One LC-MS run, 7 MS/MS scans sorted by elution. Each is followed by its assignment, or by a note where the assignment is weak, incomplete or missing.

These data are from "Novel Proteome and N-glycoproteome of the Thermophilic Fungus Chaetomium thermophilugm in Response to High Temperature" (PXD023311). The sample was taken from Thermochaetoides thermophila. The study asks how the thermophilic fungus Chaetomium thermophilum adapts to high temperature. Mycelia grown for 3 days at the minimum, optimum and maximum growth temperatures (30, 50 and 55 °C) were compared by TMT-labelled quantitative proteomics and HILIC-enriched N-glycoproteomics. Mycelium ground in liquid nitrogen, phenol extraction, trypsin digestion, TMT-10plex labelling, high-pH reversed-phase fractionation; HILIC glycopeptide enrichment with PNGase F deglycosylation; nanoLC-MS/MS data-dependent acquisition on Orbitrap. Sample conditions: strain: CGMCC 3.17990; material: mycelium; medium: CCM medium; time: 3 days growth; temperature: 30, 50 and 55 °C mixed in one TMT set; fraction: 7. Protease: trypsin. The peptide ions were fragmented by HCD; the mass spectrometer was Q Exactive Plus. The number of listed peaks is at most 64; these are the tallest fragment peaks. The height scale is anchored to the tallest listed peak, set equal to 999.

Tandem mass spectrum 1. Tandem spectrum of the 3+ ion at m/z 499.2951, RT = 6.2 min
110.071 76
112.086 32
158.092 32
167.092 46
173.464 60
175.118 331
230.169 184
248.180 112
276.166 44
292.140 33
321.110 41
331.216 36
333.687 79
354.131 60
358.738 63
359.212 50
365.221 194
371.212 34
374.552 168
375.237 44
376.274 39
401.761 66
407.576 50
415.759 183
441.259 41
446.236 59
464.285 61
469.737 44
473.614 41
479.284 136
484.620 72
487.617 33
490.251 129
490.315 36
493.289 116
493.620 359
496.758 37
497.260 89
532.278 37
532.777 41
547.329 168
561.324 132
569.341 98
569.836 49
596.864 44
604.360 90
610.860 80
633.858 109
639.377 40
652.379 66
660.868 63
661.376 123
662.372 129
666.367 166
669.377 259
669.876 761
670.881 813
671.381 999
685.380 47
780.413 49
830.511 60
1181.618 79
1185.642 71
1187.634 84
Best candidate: (tmt)-EK(tmt)NPH(cam)VTR (prob. 90%)
Precursor mass error: -2.5 ppm; Matched intensity: 29%; From protein: Elongation factor 1-gamma-like protein (CTHT_0067860, G0SGX0); Order taken from the database: none
Peak annotations:
110.071	H immonium
112.086	R-NH3 immonium
158.092	y1-NH3
175.118	y1
230.169	whole tag
276.166	y2
331.216	a1
333.687	y5^2+
358.738	b2^2+
359.212	b1
375.237	y3
415.759	b3^2+
464.285	b4^2+
493.289	precursor-H2O^3+
493.620	precursor-NH3^3+
561.324	b5^2+
569.341	y7^2+
610.860	b6^2+
652.379	b7-H2O^2+
666.367	y5
780.413	y6
830.511	b3

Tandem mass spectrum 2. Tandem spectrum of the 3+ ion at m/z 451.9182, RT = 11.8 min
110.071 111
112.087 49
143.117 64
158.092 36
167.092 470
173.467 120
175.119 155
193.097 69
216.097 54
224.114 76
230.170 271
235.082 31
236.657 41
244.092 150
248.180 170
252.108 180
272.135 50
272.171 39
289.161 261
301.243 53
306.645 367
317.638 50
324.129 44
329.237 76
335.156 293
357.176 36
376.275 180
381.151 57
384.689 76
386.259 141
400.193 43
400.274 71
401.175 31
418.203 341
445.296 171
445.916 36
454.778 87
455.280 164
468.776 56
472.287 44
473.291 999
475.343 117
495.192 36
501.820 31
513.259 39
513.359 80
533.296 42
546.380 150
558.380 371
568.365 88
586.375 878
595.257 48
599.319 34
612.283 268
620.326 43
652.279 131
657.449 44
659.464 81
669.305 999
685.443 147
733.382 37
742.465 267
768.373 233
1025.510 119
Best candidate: (tmt)-VGSLVGH(cam)ENR (prob. 90%)
Precursor mass error: -2.6 ppm; Matched intensity: 80%; From protein: G protein beta subunit-like protein (CTHT_0026600, G0S6L1); Order taken from the database: none
Peak annotations:
110.071	H immonium
112.087	R-NH3 immonium
158.092	y1-NH3
175.119	y1
216.097	internal-EN-CO
224.114	internal-GH(cam)-CO
230.170	whole tag
244.092	internal-EN
252.108	internal-GH(cam)
272.135	y2-NH3
289.161	y2
301.243	a1
306.645	y4^2+
324.129	internal-H(cam)E
329.237	b1
335.156	y5^2+
381.151	internal-GH(cam)E
384.689	y6^2+
386.259	b2
400.193	y3-H2O
401.175	y3-NH3
418.203	y3
445.296	a3
445.916	precursor-H2O^3+
455.280	b3-H2O
468.776	b7^2+
473.291	b3
495.192	internal-GH(cam)EN
513.259	y9^2+
533.296	b8^2+
558.380	a4
568.365	b4-H2O
586.375	b4
595.257	y4-NH3
612.283	y4
652.279	y5-NH3
657.449	a5
669.305	y5
685.443	b5
742.465	b6
768.373	y6
1025.510	y9

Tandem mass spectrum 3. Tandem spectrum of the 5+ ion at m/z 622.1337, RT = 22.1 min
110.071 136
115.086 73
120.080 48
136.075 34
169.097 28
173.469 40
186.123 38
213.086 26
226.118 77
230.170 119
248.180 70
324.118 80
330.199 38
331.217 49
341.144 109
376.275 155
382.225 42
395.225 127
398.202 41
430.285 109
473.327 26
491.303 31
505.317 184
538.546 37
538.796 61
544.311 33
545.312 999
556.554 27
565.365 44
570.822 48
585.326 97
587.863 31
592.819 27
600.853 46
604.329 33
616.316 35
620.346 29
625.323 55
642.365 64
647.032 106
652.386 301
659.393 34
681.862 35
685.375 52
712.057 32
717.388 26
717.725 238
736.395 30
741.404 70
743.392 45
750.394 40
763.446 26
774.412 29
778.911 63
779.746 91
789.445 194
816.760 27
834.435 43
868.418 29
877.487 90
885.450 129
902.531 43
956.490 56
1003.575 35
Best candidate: no confident match

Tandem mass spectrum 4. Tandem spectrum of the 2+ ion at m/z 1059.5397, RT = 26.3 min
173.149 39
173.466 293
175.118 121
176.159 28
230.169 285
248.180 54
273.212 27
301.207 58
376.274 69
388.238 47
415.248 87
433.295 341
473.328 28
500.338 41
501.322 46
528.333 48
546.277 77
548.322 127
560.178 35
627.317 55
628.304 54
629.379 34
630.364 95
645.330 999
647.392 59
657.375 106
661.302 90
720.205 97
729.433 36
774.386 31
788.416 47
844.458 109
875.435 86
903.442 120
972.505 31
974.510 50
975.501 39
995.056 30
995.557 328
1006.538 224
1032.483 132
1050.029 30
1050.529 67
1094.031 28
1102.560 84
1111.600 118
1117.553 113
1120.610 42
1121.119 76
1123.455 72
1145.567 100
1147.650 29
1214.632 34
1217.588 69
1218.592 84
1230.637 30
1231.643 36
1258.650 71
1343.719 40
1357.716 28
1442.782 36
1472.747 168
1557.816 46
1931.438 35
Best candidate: (tmt)-ANIEMDEIIVDPSSAQR isolated at M+1 (prob. 99%)
Matched intensity: 45%; From protein: Hpc2-related domain-containing protein (CTHT_0017310, G0S2I1); Order taken from the database: P12-Q16
Peak annotations:
175.118	y1
230.169	whole tag
273.212	a1
301.207	b1
415.248	b2
500.338	a3
528.333	b3
627.317	y6-H2O
628.304	y6-NH3
629.379	a4
645.330	y6
657.375	b4
788.416	b5
903.442	b6
972.505	y9
1032.483	b7
1050.029	precursor-H2O^2+
1050.529	precursor-NH3^2+
1145.567	b8
1214.632	y11
1258.650	b9
1357.716	b10
1472.747	b11

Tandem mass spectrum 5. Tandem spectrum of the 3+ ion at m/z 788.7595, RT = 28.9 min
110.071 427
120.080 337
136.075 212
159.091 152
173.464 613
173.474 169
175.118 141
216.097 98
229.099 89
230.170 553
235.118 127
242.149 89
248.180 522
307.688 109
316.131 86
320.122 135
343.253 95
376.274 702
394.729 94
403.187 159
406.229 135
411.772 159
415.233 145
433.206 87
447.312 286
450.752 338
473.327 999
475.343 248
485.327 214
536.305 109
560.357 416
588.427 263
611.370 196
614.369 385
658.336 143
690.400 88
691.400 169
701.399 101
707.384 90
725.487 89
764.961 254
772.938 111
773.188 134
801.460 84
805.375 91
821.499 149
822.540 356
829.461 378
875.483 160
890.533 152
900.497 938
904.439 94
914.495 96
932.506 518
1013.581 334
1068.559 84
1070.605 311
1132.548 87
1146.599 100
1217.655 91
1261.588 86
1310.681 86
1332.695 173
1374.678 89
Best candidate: (tmt)-AALESQALGFDVGSPMSPK(tmt) isolated at M+1 (prob. 99%)
Matched intensity: 53%; From protein: Uncharacterized protein (CTHT_0062720, G0SE73); Order taken from the database: A1-L3
Peak annotations:
120.080	F immonium
216.097	internal-SQ
229.099	internal-PM
230.170	whole tag
242.149	internal-ALG
316.131	internal-SPM
320.122	internal-GFD
376.274	y1
394.729	y5^2+
433.206	internal-LGFD
473.327	y2
485.327	b3
560.357	y3
614.369	b4
691.400	y4
701.399	b5
801.460	a6
829.461	b6
875.483	y6
900.497	b7
914.495	y7-H2O
932.506	y7
1013.581	b8
1070.605	b9
1146.599	y9
1332.695	b11

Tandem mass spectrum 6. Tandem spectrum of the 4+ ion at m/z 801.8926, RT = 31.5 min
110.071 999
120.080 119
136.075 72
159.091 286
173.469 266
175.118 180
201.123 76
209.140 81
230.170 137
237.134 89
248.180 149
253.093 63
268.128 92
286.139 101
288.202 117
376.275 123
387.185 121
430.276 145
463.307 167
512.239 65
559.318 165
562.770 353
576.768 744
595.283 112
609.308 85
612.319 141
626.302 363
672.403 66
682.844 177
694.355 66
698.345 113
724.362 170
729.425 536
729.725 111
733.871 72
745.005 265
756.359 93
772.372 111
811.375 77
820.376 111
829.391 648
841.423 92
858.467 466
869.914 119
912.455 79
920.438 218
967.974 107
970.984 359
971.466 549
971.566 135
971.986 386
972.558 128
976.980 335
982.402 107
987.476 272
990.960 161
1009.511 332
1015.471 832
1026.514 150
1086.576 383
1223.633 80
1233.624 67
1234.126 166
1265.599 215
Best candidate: (tmt)-YESYGWHVLTVEDGDHDLEGIEAAIR isolated at M+1 (prob. 99%)
Matched intensity: 66%; From protein: Transketolase (CTHT_0066780, G0SGL7); Order taken from the database: Y1-S3, E12-D13, G14-D15
Peak annotations:
110.071	H immonium
136.075	Y immonium
159.091	W immonium
175.118	y1
201.123	internal-TV
209.140	internal-HV-CO
230.170	whole tag
237.134	internal-HV
253.093	internal-DH
288.202	y2
430.276	y4
559.318	y5
576.768	b7^2+
609.308	b3
612.319	y11^2+
626.302	b8^2+
672.403	y6
682.844	b9^2+
698.345	y13^2+
724.362	b10-H2O^2+
729.425	y7
745.005	b17^3+
772.372	b4
811.375	b5-H2O
820.376	y15^2+
829.391	b5
858.467	y8
869.914	y16^2+
920.438	y17^2+
967.974	y18-H2O^2+
976.980	y18^2+
987.476	a6
990.960	b15^2+
1015.471	b6
1026.514	y19^2+
1086.576	y10
1223.633	y11

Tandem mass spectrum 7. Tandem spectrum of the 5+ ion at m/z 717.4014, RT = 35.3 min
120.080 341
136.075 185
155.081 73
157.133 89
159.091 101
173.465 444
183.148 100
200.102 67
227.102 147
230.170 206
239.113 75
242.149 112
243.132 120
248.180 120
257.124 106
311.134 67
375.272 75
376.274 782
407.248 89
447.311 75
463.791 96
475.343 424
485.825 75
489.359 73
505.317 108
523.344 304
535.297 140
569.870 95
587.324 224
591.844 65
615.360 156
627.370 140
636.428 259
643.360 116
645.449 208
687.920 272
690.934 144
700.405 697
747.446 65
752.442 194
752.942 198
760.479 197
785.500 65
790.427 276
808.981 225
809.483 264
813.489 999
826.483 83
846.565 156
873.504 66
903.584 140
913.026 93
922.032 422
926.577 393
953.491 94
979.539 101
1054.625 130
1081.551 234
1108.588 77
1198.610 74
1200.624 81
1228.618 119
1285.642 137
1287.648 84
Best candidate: (tmt)-DIELLIQQAIEEDPELEK(tmt)QEDGLVK(tmt) isolated at M+1 (prob. 99%)
Matched intensity: 59%; From protein: Putative microtubule binding protein (CTHT_0022150, G0S410); Order taken from the database: D1-E3, Q8-I10, K18-E20, G22-L23
Peak annotations:
200.102	internal-QA
227.102	internal-PE
230.170	whole tag
242.149	internal-IQ
243.132	internal-IE
257.124	internal-QQ
376.274	y1
475.343	y2
587.324	b3
615.360	internal-EK(tmt)Q
645.449	y4
687.920	y8^2+
700.405	b4
752.442	y9^2+
752.942	y9^2+ 13C
760.479	y5
785.500	a5
808.981	y10^2+
809.483	y10^2+ 13C
813.489	b5
826.483	internal-PELEK(tmt)
873.504	y11^2+
913.026	y12-H2O^2+
922.032	y12^2+
926.577	b6
979.539	y13^2+
1054.625	b7
1108.588	y15^2+